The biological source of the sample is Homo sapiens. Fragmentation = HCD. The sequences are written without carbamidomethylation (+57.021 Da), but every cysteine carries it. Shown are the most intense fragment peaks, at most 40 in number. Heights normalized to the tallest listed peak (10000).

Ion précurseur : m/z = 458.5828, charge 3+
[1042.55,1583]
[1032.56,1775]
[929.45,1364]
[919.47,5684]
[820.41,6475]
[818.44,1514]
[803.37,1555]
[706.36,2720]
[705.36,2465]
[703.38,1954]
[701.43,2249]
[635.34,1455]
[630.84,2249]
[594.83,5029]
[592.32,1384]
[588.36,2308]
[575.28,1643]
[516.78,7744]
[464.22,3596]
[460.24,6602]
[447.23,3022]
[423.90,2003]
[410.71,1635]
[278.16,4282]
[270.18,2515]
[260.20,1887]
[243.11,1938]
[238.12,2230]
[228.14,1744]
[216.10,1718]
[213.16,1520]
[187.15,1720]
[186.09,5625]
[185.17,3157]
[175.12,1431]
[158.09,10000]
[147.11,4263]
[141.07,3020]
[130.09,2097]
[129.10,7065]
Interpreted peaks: 147.11 y(1) +K, 278.16 y(2) +M, 464.22 y(4) +GE, 592.32 y(5) +K, 706.36 y(6) +N, 820.41 y(7) +N, 410.71 y(7)++, 919.47 y(8) +V, 460.24 y(8)++, 1032.56 y(9) +I, 516.78 y(9)++, 594.83 y(11)++ +GV, 186.09 b(2) +NA, 243.11 b(3) +G, 129.10 y(1)-H2O, 130.09 y(1)-NH3, 803.37 y(7)-NH3, 158.09 a(2), 185.17 internal VI-CO, 213.16 internal VI, 228.14 internal AGV, 270.18 internal GVI
First choice: NAGVIVNNKGEMK, probability 0.99
Modified residues: none
Calculated monoisotopic mass: 1372.7133 Da
Error: +9.7 ppm